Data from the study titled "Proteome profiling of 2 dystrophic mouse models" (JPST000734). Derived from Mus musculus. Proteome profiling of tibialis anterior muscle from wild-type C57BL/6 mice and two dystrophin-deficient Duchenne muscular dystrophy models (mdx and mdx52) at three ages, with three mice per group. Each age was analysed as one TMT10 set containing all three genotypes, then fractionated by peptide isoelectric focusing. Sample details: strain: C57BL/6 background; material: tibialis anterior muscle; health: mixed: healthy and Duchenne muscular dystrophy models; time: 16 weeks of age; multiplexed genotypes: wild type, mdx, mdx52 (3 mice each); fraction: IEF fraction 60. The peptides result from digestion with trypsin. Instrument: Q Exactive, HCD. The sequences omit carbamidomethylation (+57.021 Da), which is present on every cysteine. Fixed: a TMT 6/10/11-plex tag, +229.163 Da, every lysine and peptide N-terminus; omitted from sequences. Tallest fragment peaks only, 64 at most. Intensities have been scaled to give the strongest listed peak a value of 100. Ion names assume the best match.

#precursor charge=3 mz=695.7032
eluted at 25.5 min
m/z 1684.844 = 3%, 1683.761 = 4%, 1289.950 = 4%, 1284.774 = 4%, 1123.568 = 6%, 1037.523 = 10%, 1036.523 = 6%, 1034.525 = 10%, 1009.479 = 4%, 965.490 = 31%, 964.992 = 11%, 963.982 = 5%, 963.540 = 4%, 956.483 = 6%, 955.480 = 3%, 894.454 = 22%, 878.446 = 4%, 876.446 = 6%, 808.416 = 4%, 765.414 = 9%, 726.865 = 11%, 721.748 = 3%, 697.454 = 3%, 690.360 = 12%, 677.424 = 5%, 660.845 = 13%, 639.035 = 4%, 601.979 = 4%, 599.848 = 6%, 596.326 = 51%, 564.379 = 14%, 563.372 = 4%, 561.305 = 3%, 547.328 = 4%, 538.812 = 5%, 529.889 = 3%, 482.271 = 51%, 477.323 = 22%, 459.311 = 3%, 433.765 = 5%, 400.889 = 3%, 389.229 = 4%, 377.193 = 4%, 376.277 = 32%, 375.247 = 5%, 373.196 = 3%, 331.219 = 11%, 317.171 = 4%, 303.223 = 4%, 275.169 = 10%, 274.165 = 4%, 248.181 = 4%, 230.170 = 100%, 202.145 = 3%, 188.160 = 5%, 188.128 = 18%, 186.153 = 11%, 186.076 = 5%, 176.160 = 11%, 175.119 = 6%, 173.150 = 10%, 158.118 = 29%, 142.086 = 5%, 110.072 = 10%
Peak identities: [(230.17, "intact tag"), (303.22, "a1"), (331.22, "b1"), (376.28, "y1"), (459.31, "y2-H2O"), (477.32, "y2"), (482.27, "b4²⁺"), (538.81, "b5²⁺"), (596.33, "b6²⁺"), (660.85, "b7²⁺"), (765.41, "y4"), (876.45, "y5-H2O"), (894.45, "y5"), (963.54, "b4"), (1009.48, "y6")]
Possible identities:
* TCKDLDECQTK, probability 0.99
Mods: only the fixed ones; Precursor error: +1.3 ppm; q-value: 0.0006; From protein: Fibrillin-2 (Fbn2, Q61555); Taxon: Mus musculus